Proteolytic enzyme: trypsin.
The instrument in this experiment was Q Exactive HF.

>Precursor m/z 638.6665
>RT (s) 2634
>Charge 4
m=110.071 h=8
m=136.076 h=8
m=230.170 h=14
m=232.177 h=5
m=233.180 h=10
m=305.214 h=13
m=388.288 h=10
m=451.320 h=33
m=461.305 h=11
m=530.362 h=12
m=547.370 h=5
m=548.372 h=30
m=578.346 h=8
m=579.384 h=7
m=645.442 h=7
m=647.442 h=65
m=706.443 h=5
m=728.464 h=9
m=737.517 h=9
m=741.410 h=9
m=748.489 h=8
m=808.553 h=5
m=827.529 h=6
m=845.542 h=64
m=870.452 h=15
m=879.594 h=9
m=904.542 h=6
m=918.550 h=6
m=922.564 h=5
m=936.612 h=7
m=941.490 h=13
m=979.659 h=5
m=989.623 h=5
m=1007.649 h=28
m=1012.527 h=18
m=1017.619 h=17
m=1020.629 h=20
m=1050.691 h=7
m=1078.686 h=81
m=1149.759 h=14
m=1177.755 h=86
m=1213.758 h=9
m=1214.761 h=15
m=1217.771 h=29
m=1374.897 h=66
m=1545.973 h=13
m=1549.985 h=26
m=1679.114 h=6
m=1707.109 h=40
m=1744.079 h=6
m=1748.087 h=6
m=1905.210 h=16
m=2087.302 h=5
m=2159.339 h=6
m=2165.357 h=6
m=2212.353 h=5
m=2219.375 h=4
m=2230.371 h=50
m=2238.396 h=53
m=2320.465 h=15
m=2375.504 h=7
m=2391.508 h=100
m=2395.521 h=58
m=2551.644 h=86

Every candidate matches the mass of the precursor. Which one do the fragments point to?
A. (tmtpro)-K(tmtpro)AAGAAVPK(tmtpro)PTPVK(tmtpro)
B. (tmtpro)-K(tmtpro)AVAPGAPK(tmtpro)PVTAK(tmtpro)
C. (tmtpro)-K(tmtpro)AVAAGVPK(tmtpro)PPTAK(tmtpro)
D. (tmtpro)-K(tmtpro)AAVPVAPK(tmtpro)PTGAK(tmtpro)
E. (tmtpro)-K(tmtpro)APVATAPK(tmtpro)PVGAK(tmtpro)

(tmtpro)-K(tmtpro)AAGAAVPK(tmtpro)PTPVK(tmtpro) (A).

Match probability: 98%
Interpreted peaks:
ion	m/z
precursor	2551.644
b7	1177.755
b6	1078.686
y7	1374.897
y3	647.442
y5	845.542
b9	1707.109
y1	451.320
b5	1007.649
b11	1905.210
a7	1149.759
whole tag	305.214
internal PK(tmtpro)	530.362
b3	879.594
b1	737.517
internal PK(tmtpro)PT	728.464
y4	748.489
b4	936.612
a6	1050.691
a9	1679.114
y5-H2O	827.529
b2	808.553
a5	979.659